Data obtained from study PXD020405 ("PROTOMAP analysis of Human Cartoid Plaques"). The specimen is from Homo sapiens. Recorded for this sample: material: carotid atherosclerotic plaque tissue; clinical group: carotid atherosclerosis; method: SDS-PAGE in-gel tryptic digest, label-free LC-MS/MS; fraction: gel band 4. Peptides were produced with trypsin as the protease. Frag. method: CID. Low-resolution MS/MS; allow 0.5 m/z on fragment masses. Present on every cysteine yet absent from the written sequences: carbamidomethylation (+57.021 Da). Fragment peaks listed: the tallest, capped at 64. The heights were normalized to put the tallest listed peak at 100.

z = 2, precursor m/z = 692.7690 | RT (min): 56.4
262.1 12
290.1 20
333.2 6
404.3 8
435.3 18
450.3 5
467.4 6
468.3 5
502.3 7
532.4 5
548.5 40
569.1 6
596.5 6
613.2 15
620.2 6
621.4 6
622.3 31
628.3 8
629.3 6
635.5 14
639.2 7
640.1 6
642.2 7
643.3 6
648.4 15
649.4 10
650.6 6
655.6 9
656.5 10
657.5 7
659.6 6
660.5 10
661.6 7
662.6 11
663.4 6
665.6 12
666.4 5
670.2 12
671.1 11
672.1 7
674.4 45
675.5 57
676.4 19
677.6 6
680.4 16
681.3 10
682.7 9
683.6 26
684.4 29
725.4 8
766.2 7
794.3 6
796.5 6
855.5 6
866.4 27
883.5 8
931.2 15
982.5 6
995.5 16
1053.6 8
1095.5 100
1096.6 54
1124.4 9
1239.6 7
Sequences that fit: unknown